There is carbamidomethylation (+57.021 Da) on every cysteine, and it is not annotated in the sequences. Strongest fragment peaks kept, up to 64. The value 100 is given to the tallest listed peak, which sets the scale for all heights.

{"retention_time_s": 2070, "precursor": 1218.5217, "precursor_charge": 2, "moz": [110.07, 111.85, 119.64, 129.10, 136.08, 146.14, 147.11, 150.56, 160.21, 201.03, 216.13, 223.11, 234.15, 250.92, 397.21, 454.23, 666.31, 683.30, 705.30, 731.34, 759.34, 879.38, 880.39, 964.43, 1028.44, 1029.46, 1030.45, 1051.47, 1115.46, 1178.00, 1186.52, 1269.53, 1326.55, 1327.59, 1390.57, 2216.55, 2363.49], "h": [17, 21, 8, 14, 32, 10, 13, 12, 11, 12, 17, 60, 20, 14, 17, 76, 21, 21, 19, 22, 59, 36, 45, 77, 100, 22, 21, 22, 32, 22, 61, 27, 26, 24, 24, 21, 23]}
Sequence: SYIGSNHSSLGSMSPSNM[Oxidation]EGYSK (fairly high)
Elemental formula: C100H154N28O39S2
Calculated monoisotopic mass: 2435.0369 Da
Precursor error: -3.3 ppm
Organism: Homo sapiens
Order not fixed by the main ion series: S1-H7, S8-L10, G11-M13, P15-E19
Ions assigned: 147.11 [y1], 234.15 [y2], 397.21 [y3], 454.23 [y4], 1028.44 [y9], 1115.46 [y10], 1390.57 [y13], 759.34 [b7], 129.10 [y1-H2O], 216.13 [y2-H2O], 666.31 [y6-CH4SO], 964.43 [y9-CH4SO], 1051.47 [y10-CH4SO], 1029.46 [b10-NH3], 223.11 [a2], 731.34 [a7], 1186.52 [prec-CH4SO^2], 110.07 [H immonium], 136.08 [Y immonium]

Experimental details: Sample from Homo sapiens. Proteolysis: trypsin. Fragmentation by HCD.